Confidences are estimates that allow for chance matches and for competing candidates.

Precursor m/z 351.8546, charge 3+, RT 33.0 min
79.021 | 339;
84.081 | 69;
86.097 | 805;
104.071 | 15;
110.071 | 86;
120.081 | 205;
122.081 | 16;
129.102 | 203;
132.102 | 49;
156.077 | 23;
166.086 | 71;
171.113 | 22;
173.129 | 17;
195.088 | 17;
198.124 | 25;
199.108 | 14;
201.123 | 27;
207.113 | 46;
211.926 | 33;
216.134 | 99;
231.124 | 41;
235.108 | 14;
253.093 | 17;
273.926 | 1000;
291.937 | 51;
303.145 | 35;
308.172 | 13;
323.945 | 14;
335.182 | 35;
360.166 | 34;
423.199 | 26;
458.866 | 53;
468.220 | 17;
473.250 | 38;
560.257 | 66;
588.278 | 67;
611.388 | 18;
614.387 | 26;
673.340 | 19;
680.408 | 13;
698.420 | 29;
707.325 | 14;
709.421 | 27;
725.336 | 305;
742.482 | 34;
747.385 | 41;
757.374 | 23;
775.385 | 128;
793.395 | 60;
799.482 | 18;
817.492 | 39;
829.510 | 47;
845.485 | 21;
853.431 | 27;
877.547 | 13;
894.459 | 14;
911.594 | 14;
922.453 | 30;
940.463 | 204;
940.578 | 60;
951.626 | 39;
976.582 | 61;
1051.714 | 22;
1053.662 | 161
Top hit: ISKHDLGHF, probability 0.99
PTMs: none | Mass error: +1.6 ppm | Protein's organism: Homo sapiens | Observed mass: 1052.542 Da | Order not fixed by the main ion series: none
What each peak is: 166.086 [y1]; 303.145 [y2]; 360.166 [y3]; 473.250 [y4]; 588.278 [y5]; 725.336 [y6]; 853.431 [y7]; 940.463 [y8]; 201.123 [b2]; 707.325 [y6-H2O]; 922.453 [y8-H2O]; 173.129 [a2]; 308.172 [internal LGH]; 423.199 [internal HDLG]; 468.220 [internal SKHD]; 84.081 [immonium K-NH3]; 86.097 [immonium L/I]; 110.071 [immonium H]; 120.081 [immonium F]

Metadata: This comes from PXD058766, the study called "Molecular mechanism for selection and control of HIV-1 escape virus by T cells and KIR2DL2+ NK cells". Organisms in this study: Homo sapiens and Human immunodeficiency virus 1. Conditions of this sample: strain: CD4.221-C*12:02; material: B lymphoblastoid cells; treatment: HIV-1 NL4-3 PolV472A infection; genotype: virus Pol V472A mutant; time: 3 days post infection; extract: HLA class I peptides (W6/32 immunoprecipitation); fraction: odd fraction pool. No enzymatic digestion preceded the measurement of these peptides. What were the spectra measured on? Q Exactive HF.